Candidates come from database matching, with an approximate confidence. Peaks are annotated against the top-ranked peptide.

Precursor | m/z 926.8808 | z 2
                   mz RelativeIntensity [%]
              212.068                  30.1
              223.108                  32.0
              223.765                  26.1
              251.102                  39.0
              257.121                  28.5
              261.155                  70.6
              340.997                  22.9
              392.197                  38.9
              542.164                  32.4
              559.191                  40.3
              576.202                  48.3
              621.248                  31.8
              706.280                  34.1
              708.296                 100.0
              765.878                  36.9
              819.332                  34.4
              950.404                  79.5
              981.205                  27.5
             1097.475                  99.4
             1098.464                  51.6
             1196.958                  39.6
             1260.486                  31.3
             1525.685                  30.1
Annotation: y2 +NK at 261.155, y3 +M at 392.197, y5 +ND at 621.248, y6 +S at 708.296, y8 +NQ at 950.404, y9 +F at 1097.475, b2 +YS at 251.102, y7-NH3 at 819.332, b5-NH3 at 576.202, a2 at 223.108, y9 isotope at 1098.464
Potential peptides: {"YSNNNYFNQSNDMNK": 0.99}
Mods: none
Calculated monoisotopic mass: 1851.7482 Da
Backbone bonds with an ion: 7 of 14
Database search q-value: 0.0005
Order taken from the database: Y1-S2, N3-Y6, N8-Q9, N11-D12, N14-K15

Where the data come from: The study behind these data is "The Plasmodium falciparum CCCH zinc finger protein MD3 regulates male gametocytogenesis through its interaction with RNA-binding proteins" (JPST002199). Sample conditions: organism: Plasmodium falciparum. Protease used: trypsin. How were the ions fragmented? By HCD.